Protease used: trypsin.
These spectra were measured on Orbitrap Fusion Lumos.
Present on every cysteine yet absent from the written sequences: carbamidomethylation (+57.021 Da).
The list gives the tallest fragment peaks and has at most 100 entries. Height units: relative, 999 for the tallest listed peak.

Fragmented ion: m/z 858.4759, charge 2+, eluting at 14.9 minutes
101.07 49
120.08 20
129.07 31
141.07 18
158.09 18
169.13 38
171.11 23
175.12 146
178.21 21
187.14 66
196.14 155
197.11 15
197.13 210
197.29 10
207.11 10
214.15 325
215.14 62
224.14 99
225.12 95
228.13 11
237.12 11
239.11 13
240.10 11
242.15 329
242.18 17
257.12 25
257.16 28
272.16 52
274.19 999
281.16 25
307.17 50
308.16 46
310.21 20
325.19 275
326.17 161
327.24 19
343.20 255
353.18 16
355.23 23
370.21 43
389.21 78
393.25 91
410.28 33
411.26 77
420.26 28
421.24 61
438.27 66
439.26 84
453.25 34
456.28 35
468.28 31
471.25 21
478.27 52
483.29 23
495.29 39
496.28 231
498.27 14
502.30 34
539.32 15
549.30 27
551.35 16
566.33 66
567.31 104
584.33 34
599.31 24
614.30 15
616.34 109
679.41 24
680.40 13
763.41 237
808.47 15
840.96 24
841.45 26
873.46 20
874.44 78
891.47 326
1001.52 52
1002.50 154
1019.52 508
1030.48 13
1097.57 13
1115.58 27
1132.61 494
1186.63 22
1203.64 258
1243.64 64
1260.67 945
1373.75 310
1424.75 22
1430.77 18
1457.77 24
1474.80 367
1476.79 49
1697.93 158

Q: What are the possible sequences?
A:
1) QLTLGALQQFNLDVR	99%

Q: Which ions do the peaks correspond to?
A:
ion	m/z
y2	274.19
y11	1260.67
y8	1019.52
y9	1132.61
y13	1474.80
b2	242.15
y7	891.47
a2	214.15
y12	1373.75
b3-H2O	325.19
y10	1203.64
b3	343.20
y6	763.41
b5-NH3	496.28
internal LT-H2O	197.13
b3-NH3	326.17
y8-NH3	1002.50
y1	175.12
y5	616.34
b6-NH3	567.31
b2-H2O	224.14
b2-NH3	225.12
b4-NH3	439.26
y3	389.21
y7-NH3	874.44
b4-H2O	438.27
b6-H2O	566.33
internal LT-CO	187.14
y11-NH3	1243.64
internal LT	215.14
internal TLG	272.16
y8-H2O	1001.52
a1	101.07
internal LQQ	370.21
b5-H2O	495.29
b4	456.28
b6	584.33
y4	502.30
internal GA	129.07
y2-NH3	257.16
y9-NH3	1115.58
internal QQ	257.12
y13-NH3	1457.77
b7-H2O	679.41
y5-NH3	599.31
internal LGAL	355.23
internal LG	171.11
y10-NH3	1186.63
b13-H2O	1424.75
imm F	120.08
y7-H2O	873.46
y1-NH3	158.09
internal NL	228.13

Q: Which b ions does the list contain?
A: b2, b3, b4 and b6.

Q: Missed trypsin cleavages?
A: Count: 0.